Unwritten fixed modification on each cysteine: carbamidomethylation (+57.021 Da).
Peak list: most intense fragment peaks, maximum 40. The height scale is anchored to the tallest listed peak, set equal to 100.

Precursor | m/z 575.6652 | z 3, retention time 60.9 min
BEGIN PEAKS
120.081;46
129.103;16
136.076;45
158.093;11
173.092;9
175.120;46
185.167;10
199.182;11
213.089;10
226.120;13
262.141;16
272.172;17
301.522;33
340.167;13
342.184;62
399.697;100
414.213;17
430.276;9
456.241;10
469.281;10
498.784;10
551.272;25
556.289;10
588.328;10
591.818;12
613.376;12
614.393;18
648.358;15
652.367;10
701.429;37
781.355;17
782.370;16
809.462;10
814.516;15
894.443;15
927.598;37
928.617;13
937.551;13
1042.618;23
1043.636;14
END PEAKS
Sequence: RRSPADDLLSALIAAR
How sure: 0.99
Modified residues: none | Molecular formula: C73H129N25O23 | Theoretical neutral mass: 1723.9693 Da | Precursor mass error: +2.6 ppm | Intensity explained: 52% | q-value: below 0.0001 | Protein: Putative cytochrome P450 (cyp0908, Q70AR6) | Location: 207-222 | Neutral mass: 1723.974 Da | Order taken from the database: R1-D6, I13-A15
Assignments:
| m/z | ion |
|---|---|
| 175.120 | y1+ |
| 430.276 | y4+ |
| 614.393 | y6+ |
| 701.429 | y7+ |
| 814.516 | y8+ |
| 927.598 | y9+ |
| 1042.618 | y10+ |
| 342.184 | b6++ |
| 399.697 | b7++ |
| 456.241 | b8++ |
| 556.289 | b10++ |
| 591.818 | b11++ |
| 648.358 | b12++ |
| 158.093 | y1-NH3+ |
| 781.355 | b7-NH3+ |
| 894.443 | b8-NH3+ |

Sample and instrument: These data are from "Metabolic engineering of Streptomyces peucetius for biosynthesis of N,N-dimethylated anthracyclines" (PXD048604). The sample originates from Streptomyces peucetius subsp. caesius. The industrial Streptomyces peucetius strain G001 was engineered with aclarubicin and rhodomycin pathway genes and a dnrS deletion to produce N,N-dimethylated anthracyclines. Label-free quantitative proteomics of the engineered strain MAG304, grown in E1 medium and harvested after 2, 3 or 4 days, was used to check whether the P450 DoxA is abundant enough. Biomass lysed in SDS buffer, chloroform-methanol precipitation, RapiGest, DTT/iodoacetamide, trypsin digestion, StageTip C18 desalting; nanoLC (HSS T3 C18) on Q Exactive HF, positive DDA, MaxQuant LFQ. The digest was prepared with trypsin. Setup: Q Exactive HF, HCD.